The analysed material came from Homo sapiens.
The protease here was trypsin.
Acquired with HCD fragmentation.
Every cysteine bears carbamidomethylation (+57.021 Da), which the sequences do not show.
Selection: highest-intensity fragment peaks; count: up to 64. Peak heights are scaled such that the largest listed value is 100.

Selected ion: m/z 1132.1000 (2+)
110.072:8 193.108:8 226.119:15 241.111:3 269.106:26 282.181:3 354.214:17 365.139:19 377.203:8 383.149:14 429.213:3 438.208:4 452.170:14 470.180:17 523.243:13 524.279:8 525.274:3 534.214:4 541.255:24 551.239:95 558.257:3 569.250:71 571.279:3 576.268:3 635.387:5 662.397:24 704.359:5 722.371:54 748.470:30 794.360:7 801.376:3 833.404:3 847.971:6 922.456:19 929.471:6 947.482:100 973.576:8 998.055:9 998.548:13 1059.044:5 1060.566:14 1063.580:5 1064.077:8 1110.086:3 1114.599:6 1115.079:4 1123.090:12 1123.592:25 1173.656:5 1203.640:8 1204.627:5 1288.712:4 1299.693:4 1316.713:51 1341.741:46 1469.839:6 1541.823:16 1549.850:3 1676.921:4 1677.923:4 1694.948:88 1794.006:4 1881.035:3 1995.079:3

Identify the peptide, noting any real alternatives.
1. HMNSVPQKPALIPQPTFTEK 99%

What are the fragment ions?
377.20 (y3) | 722.37 (y6) | 947.48 (y8) | 1060.57 (y9) | 1173.66 (y10) | 1341.74 (y12) | 1469.84 (y13) | 1694.95 (y15) | 847.97 (y15^2) | 1794.01 (y16) | 1881.04 (y17) | 1995.08 (y18) | 998.06 (y18^2) | 269.11 (b2) | 383.15 (b3) | 470.18 (b4) | 569.25 (b5) | 794.36 (b7) | 922.46 (b8) | 1203.64 (b11) | 1316.71 (b12) | 1541.82 (b14) | 1059.04 (b19^2) | 704.36 (y6-H2O) | 833.40 (y7-NH3) | 929.47 (y8-H2O) | 1676.92 (y15-H2O) | 1677.92 (y15-NH3) | 365.14 (b3-H2O) | 452.17 (b4-H2O) | 551.24 (b5-H2O) | 1299.69 (b12-NH3) | 241.11 (a2) | 541.26 (a5) | 1288.71 (a12) | 1123.09 (precursor-H2O^2) | 1123.59 (precursor-NH3^2) | 226.12 (int PQ) | 282.18 (int PAL) | 354.21 (int PQK) | 576.27 (int PTFTE) | 635.39 (int PQKPAL) | 110.07 (Imm-H) | 998.55 (y18^2 13C)

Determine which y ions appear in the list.
y3, y6, y8, y9, y10, y12, y13, y15, y16, y17 and y18.

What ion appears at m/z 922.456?
What appears at m/z 922.456 is b8, namely the first 8 residues (HMNSVPQK), charge 1+.